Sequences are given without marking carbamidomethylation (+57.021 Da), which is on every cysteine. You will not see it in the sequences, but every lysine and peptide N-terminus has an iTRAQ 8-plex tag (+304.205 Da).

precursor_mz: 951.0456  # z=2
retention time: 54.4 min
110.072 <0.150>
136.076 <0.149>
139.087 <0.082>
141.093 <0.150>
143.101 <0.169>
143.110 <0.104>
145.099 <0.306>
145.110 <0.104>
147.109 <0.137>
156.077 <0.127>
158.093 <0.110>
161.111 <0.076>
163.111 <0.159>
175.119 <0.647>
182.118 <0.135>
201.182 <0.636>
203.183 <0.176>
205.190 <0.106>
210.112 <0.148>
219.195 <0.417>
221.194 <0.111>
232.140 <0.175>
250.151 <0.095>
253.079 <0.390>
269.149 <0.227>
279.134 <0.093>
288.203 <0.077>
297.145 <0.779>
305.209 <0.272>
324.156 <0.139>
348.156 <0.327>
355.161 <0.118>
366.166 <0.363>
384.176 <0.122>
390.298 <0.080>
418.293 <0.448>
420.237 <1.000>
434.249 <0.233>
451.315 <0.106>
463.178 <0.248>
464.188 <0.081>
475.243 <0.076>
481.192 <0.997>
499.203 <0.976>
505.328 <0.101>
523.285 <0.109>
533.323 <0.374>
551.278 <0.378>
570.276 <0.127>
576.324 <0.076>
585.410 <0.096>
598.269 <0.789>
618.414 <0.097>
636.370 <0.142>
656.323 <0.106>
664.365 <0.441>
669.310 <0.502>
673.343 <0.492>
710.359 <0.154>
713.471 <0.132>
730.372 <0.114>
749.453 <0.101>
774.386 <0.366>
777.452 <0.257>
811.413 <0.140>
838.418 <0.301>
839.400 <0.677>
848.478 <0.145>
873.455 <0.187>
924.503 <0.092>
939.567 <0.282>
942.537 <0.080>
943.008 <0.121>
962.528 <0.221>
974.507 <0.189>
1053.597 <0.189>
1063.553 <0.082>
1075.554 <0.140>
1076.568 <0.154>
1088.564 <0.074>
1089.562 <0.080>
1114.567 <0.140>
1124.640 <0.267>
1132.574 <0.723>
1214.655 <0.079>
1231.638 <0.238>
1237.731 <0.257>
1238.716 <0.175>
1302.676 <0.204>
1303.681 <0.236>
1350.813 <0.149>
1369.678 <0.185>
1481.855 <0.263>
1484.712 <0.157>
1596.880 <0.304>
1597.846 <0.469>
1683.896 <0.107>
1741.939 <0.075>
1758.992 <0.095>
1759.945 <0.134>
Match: DMLLANPEQLALLR
Confidence: near certain, 99%
Modified residues: only the fixed ones | Chemical formula: C77[13C]7H145N22[15N]O24S | Calculated monoisotopic mass: 1900.0759 Da | Precursor error: +0.4 ppm | Bond coverage: 10 of 13 | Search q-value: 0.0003 | Residues whose order the peaks leave open: P7-E8, L10-L12
Fragment matches: 420.237: b1, 175.119: y1, 664.365: b3, 551.278: b2, 1596.880: b12-NH3, 939.567: y8, 1124.640: y10, 1481.855: y13, 777.452: b4, 1237.731: y11, 962.528: b6, 1053.597: y9, 1350.813: y12, 848.478: b5, 636.370: a3, 713.471: y6, 355.161: PEQ internal, 158.093: y1-NH3, 523.285: a2, 749.453: a4, 585.410: y5, 942.537: precursor-NH3++, 288.203: y2

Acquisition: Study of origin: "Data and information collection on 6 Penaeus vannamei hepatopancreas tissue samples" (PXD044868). The sample was obtained from Penaeus vannamei. The sample: material: hepatopancreas; treatment: white spot syndrome virus infection; time: 12 h post infection. The protease used was trypsin. The peptides were measured on Q Exactive HF.